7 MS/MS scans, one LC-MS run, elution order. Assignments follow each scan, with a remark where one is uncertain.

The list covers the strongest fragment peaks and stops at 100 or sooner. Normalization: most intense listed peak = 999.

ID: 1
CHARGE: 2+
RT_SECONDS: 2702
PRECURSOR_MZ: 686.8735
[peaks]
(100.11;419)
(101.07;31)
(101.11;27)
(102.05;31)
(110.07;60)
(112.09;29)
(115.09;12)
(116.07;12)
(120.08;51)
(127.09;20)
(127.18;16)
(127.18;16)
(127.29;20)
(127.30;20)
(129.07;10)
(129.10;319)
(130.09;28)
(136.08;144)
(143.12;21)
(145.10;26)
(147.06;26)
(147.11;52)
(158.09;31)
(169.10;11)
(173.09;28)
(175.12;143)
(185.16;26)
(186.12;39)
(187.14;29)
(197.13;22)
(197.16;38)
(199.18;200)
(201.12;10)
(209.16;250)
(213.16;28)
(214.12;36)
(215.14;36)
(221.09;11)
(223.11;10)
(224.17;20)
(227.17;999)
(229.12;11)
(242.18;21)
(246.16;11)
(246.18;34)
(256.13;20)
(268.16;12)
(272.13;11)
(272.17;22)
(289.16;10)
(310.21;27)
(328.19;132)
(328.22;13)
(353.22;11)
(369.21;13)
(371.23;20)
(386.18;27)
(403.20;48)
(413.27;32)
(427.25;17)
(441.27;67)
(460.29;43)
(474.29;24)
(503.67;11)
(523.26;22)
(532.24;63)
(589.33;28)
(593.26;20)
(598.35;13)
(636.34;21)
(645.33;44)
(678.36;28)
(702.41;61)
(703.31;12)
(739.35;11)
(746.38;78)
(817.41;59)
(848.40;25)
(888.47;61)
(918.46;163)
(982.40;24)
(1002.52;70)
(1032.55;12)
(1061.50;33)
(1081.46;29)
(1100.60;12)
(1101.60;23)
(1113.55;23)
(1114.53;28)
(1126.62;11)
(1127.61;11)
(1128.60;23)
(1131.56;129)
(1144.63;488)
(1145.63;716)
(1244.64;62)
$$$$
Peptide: KLENGEIETIAR
How sure: very likely, 90%
Alternative assignments: none
Peak assignments:
| m/z | ion |
|---|---|
| 175.12 | y1 |
| 246.16 | y2 |
| 460.29 | y4 |
| 589.33 | y5 |
| 702.41 | y6 |
| 888.47 | y8 |
| 1002.52 | y9 |
| 1131.56 | y10 |
| 1244.64 | y11 |
| 242.18 | b2 |
| 371.23 | b3 |
| 1127.61 | b10 |
| 158.09 | y1-NH3 |
| 1113.55 | y10-H2O |
| 1114.53 | y10-NH3 |
| 224.17 | b2-H2O |
| 353.22 | b3-H2O |
| 101.11 | a1 |
| 678.36 | prec-NH3++ |
| 102.05 | E immonium |
| 112.09 | R-NH3 immonium |

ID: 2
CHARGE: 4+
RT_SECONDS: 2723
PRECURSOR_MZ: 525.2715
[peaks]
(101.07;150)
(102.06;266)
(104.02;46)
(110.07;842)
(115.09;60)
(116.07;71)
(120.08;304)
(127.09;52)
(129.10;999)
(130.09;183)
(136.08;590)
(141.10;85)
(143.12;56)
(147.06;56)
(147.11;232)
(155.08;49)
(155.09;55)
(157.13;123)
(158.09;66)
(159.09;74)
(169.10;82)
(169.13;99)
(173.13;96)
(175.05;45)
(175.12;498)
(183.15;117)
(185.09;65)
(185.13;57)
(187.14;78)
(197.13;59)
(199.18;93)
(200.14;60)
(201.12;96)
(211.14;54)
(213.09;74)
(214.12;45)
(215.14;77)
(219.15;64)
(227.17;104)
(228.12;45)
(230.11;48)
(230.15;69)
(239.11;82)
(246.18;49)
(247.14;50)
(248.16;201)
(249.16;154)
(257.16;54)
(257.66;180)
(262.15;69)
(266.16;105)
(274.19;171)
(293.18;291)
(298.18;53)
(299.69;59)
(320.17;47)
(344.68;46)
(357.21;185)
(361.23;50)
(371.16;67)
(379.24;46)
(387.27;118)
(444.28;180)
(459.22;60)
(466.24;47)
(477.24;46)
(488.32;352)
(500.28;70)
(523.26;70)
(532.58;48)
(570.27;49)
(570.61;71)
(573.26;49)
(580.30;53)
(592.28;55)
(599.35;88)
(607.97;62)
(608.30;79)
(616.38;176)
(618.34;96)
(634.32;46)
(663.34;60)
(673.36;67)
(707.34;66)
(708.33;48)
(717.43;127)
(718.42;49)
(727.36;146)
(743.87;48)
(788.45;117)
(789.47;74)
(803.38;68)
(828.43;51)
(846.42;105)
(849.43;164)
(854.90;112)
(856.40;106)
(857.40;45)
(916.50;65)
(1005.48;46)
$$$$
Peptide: HK(me)VYACEVTHQGLSSPVTK
How sure: likely, 75%
Alternative assignments: HKVYACE(me)VTHQGLSSPVTK [long shot, 5%]
Same sequence; the site is what is uncertain.
Peak assignments (best match):
| m/z | ion |
|---|---|
| 147.11 | y1 |
| 248.16 | y2 |
| 444.28 | y4 |
| 266.16 | y5++ |
| 618.34 | y6 |
| 788.45 | y8 |
| 916.50 | y9 |
| 379.24 | b3 |
| 127.09 | b3+++ |
| 523.26 | b9++ |
| 129.10 | y1-H2O |
| 130.09 | y1-NH3 |
| 230.15 | y2-H2O |
| 116.07 | y2-NH3++ |
| 357.21 | y7-H2O++ |
| 361.23 | b3-H2O |
| 298.18 | b5-H2O++ |
| 466.24 | int. VTHQ |
| 101.07 | Q immonium |
| 102.06 | E immonium |
| 110.07 | H immonium |
| 136.08 | Y immonium |

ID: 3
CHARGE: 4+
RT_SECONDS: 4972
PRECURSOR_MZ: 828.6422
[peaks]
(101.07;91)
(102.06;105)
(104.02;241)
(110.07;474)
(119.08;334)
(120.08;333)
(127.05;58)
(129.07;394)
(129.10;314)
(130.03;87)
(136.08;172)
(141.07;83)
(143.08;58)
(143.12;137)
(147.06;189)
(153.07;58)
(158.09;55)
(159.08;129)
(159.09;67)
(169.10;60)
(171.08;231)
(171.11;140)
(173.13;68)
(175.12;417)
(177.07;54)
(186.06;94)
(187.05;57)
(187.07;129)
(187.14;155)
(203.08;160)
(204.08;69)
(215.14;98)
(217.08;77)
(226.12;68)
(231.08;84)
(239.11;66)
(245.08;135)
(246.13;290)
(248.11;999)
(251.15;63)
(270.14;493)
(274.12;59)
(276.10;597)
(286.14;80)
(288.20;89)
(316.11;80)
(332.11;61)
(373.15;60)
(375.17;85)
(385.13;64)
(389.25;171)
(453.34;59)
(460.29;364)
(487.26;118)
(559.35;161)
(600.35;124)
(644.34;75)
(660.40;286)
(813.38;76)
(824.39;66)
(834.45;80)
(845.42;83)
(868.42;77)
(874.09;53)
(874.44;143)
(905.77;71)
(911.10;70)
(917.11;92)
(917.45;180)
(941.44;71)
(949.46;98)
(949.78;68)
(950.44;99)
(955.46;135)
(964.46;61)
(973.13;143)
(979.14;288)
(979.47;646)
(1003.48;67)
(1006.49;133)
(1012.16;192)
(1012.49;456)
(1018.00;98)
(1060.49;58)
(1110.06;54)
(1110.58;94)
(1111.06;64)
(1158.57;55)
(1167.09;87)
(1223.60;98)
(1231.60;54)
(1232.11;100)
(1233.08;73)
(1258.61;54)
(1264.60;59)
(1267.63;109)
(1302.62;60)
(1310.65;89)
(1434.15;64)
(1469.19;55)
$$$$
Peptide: TC(pam)VADESAENCDKSLHTLFGDKLCTVATLR
How sure: toss-up, 40%
Alternative assignments: none
Peak assignments:
| m/z | ion |
|---|---|
| 175.12 | y1 |
| 288.20 | y2 |
| 389.25 | y3 |
| 460.29 | y4 |
| 559.35 | y5 |
| 660.40 | y6 |
| 1469.19 | y27++ |
| 276.10 | b2 |
| 375.17 | b3 |
| 158.09 | y1-NH3 |
| 1223.60 | y22-H2O++ |
| 248.11 | a2 |
| 824.39 | prec-NH3++++ |
| 286.14 | int. VAD |
| 316.11 | int. ADE |
| 332.11 | int. DES |
| 102.06 | E immonium |
| 110.07 | H immonium |
| 120.08 | F immonium |

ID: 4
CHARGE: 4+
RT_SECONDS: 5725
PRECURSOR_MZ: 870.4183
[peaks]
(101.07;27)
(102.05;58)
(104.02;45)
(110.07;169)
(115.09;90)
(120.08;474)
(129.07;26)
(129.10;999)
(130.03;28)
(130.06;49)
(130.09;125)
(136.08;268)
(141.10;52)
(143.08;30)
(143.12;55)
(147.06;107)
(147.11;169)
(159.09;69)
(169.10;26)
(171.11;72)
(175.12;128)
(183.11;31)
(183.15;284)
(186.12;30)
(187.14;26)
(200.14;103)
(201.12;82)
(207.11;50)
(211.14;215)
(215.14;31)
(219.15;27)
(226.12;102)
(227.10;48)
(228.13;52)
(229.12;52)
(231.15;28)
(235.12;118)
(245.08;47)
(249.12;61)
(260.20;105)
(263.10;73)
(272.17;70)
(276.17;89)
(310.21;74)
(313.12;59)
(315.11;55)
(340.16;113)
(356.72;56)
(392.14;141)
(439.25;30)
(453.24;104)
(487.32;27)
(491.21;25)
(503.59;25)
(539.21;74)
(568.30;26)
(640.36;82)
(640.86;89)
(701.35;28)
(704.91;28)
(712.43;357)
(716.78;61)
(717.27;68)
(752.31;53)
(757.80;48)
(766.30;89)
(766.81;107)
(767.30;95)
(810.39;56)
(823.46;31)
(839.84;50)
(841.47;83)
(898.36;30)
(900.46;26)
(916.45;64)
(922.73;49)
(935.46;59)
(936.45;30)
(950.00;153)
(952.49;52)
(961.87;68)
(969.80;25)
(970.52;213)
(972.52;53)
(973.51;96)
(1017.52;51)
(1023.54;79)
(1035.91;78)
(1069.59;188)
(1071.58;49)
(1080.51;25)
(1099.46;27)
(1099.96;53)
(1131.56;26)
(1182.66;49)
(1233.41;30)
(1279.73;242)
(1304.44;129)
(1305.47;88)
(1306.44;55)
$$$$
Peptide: CCAAADPHEC(pam)YAKVFDEFKPLVEEPQNLIK
How sure: long shot, 30%
Alternative assignments: none
Peak assignments:
| m/z | ion |
|---|---|
| 147.11 | y1 |
| 260.20 | y2 |
| 187.14 | y3++ |
| 487.32 | y4 |
| 712.43 | y6 |
| 356.72 | y6++ |
| 841.47 | y7 |
| 970.52 | y8 |
| 1069.59 | y9 |
| 1182.66 | y10 |
| 1279.73 | y11 |
| 640.36 | y11++ |
| 973.51 | y16++ |
| 898.36 | b16++ |
| 129.10 | y1-H2O |
| 130.09 | y1-NH3 |
| 823.46 | y7-H2O |
| 310.21 | int. PLV |
| 340.16 | int. PQN |
| 392.14 | int. FDE |
| 439.25 | int. PLVE |
| 453.24 | int. PQNL |
| 491.21 | int. VFDE |
| 539.21 | int. FDEF |
| 568.30 | int. PLVEE |
| 101.07 | Q immonium |
| 102.05 | E immonium |
| 110.07 | H immonium |
| 120.08 | F immonium |
| 136.08 | Y immonium |
| 640.86 | y11++ 13C |

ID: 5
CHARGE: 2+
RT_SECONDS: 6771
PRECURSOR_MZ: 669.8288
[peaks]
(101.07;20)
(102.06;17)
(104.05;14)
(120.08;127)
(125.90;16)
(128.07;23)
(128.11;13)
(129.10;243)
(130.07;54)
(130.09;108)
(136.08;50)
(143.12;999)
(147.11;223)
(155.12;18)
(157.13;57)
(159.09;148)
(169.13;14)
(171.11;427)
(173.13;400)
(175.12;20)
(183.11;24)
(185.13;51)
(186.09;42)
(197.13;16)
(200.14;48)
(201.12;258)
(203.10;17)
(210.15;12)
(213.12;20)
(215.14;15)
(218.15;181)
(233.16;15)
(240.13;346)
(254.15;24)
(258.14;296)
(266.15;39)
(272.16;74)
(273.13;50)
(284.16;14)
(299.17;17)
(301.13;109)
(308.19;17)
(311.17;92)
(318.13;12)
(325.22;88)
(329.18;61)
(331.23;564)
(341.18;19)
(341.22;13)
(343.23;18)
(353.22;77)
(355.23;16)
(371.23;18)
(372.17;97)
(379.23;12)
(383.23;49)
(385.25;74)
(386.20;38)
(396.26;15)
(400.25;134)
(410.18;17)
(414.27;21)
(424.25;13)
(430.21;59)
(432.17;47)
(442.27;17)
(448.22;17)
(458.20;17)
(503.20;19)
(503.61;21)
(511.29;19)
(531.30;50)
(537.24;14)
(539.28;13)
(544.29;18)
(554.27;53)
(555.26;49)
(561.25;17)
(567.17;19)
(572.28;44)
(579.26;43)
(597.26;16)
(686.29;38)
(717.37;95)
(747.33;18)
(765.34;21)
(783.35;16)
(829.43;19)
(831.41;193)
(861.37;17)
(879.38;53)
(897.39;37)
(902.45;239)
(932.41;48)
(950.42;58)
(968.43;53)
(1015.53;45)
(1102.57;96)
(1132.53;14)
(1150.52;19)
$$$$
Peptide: GISLANWMC(diox)LAK
How sure: likely, 80%
Alternative assignments: GISLANWM(diox)CLAK [long shot, 10%]
Same sequence; the site is what is uncertain.
Peak assignments (best match):
| m/z | ion |
|---|---|
| 147.11 | y1 |
| 218.15 | y2 |
| 331.23 | y3 |
| 783.35 | y6 |
| 897.39 | y7 |
| 968.43 | y8 |
| 171.11 | b2 |
| 258.14 | b3 |
| 371.23 | b4 |
| 442.27 | b5 |
| 129.10 | y1-H2O |
| 130.09 | y1-NH3 |
| 200.14 | y2-H2O |
| 201.12 | y2-NH3 |
| 448.22 | y4-H2O |
| 1150.52 | y10-H2O |
| 240.13 | b3-H2O |
| 353.22 | b4-H2O |
| 424.25 | b5-H2O |
| 539.28 | b6-NH3 |
| 143.12 | a2 |
| 343.23 | a4 |
| 414.27 | a5 |
| 157.13 | int. LA-CO |
| 185.13 | int. LA |
| 186.09 | int. AN |
| 254.15 | int. SLA-H2O |
| 272.16 | int. SLA |
| 273.13 | int. NW-CO |
| 299.17 | int. LAN |
| 301.13 | int. NW |
| 318.13 | int. WM |
| 372.17 | int. ANW |
| 385.25 | int. ISLA |
| 386.20 | int. SLAN |
| 432.17 | int. NWM |
| 503.20 | int. ANWM |
| 567.17 | int. NWMC(diox) |
| 104.05 | M immonium |
| 159.09 | W immonium |

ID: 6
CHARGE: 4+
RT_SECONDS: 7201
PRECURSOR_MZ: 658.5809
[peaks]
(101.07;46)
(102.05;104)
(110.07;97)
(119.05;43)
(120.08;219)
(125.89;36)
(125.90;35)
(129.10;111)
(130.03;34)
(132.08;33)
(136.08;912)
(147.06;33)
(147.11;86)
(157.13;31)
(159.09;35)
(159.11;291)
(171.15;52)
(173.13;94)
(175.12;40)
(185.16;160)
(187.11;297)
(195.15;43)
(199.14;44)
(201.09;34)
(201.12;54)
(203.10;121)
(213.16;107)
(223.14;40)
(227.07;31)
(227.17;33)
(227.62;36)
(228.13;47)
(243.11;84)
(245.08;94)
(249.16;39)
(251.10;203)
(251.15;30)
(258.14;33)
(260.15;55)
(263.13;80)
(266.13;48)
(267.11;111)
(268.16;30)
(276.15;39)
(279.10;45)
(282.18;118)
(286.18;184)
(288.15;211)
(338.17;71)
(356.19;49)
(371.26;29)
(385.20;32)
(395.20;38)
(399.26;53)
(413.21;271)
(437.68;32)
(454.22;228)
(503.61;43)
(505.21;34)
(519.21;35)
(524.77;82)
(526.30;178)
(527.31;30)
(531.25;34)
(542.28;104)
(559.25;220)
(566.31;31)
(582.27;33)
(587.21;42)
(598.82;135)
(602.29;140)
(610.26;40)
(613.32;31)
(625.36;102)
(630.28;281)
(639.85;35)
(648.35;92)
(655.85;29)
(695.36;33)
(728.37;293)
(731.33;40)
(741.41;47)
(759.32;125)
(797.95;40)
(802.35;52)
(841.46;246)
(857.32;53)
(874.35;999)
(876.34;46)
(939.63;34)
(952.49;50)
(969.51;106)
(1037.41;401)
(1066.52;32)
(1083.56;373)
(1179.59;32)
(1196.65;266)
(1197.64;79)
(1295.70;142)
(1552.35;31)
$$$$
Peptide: RMPC(pam)AEDYLSVVLNQLCVLHEK
How sure: very likely, 90%
Alternative assignments: none
Peak assignments:
| m/z | ion |
|---|---|
| 147.11 | y1 |
| 276.15 | y2 |
| 413.21 | y3 |
| 526.30 | y4 |
| 625.36 | y5 |
| 728.37 | y6 |
| 841.46 | y7 |
| 969.51 | y8 |
| 1083.56 | y9 |
| 542.28 | y9++ |
| 1196.65 | y10 |
| 598.82 | y10++ |
| 1295.70 | y11 |
| 648.35 | y11++ |
| 741.41 | y13++ |
| 797.95 | y14++ |
| 288.15 | b2 |
| 385.20 | b3 |
| 559.25 | b4 |
| 630.28 | b5 |
| 759.32 | b6 |
| 874.35 | b7 |
| 437.68 | b7++ |
| 1037.41 | b8 |
| 519.21 | b8++ |
| 129.10 | y1-H2O |
| 258.14 | y2-H2O |
| 395.20 | y3-H2O |
| 639.85 | y11-NH3++ |
| 857.32 | b7-NH3 |
| 610.26 | b10-H2O++ |
| 260.15 | a2 |
| 531.25 | a4 |
| 602.29 | a5 |
| 731.33 | a6 |
| 159.11 | int. SV-CO |
| 171.15 | int. VV-CO |
| 173.13 | int. LS-CO |
| 185.16 | int. VL-CO |
| 187.11 | int. SV |
| 199.14 | int. VV |
| 201.09 | int. AE |
| 201.12 | int. LS |
| 213.16 | int. VL |
| 227.07 | int. ED-H2O |
| 228.13 | int. LN |
| 243.11 | int. NQ |
| 245.08 | int. ED |
| 251.10 | int. DY-CO |
| 251.15 | int. LH |
| 267.11 | int. HE |
| 268.16 | int. SVV-H2O |
| 279.10 | int. DY |
| 286.18 | int. SVV |
| 356.19 | int. LNQ |
| 399.26 | int. LSVV |
| 587.21 | int. PC(pam)AED |
| 101.07 | Q immonium |
| 102.05 | E immonium |
| 110.07 | H immonium |
| 136.08 | Y immonium |

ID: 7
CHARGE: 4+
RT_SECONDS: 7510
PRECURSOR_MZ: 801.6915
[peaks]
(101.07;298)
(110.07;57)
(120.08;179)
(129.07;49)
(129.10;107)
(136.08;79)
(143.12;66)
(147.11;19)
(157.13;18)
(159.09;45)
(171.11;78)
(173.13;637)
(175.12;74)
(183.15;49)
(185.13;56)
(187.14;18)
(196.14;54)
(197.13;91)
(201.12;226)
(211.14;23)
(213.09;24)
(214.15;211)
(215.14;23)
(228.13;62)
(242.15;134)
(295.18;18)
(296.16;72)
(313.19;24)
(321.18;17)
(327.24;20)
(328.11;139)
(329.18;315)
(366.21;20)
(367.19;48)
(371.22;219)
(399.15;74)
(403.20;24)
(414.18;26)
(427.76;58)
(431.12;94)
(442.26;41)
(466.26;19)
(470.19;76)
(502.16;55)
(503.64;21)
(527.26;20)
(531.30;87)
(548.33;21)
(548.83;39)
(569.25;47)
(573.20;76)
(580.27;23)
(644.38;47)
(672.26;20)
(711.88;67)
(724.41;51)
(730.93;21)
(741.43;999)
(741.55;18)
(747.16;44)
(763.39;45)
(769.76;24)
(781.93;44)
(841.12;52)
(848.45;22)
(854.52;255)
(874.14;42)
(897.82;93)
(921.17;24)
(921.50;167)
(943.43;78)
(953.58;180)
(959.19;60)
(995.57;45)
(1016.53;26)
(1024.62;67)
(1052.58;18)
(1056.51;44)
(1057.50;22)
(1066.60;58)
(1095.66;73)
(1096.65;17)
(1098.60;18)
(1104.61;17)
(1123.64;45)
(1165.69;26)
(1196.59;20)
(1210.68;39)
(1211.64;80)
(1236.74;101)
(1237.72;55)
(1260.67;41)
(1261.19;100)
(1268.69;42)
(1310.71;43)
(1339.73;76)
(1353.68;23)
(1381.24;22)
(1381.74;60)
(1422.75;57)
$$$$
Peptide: TVQIAAVVDVIRELGICPDDAAVIPIKNNR via the M+1 peak
How sure: toss-up, 60%
Alternative assignments: TVQIAAVVDVIR(cit)ELGICPDDAAVIPIKNNR [long shot, 10%]
A deamidated peptide is hard to tell from a heavier isotope of the unmodified one.
Peak assignments (best match):
| m/z | ion |
|---|---|
| 175.12 | y1 |
| 403.20 | y3 |
| 531.30 | y4 |
| 644.38 | y5 |
| 741.43 | y6 |
| 371.22 | y6++ |
| 854.52 | y7 |
| 427.76 | y7++ |
| 953.58 | y8 |
| 1024.62 | y9 |
| 1095.66 | y10 |
| 548.33 | y10++ |
| 1210.68 | y11 |
| 1422.75 | y13 |
| 711.88 | y13++ |
| 763.39 | y14++ |
| 848.45 | y16++ |
| 1260.67 | y23++ |
| 1381.24 | y26++ |
| 921.17 | y26+++ |
| 201.12 | b2 |
| 329.18 | b3 |
| 442.26 | b4 |
| 724.41 | y6-NH3 |
| 173.13 | a2 |
| 143.12 | int. AV-CO |
| 157.13 | int. IA-CO |
| 171.11 | int. AV |
| 183.15 | int. IP-CO |
| 185.13 | int. IA |
| 211.14 | int. IP |
| 213.09 | int. PD |
| 214.15 | int. QI-CO |
| 228.13 | int. VQ |
| 242.15 | int. QI |
| 313.19 | int. QIA |
| 328.11 | int. PDD |
| 399.15 | int. PDDA |
| 431.12 | int. CPDD |
| 470.19 | int. PDDAA |
| 569.25 | int. PDDAAV |
| 101.07 | Q immonium |
| 548.83 | y10++ 13C |
| 921.50 | y26+++ 13C |
| 1381.74 | y26++ 13C |

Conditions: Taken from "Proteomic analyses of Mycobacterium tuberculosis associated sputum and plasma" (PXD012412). Organisms in this study: Mycobacterium tuberculosis and Homo sapiens. Proteins digested by filter-aided sample preparation (FASP) with trypsin; shotgun LC-MS/MS on an Ultimate 3000 nano-LC coupled to a Q Exactive mass spectrometer, data-dependent acquisition. The sample: extract: FASP tryptic digest. Proteins were cut into peptides with trypsin. Instrument = Q Exactive; fragmentation = HCD.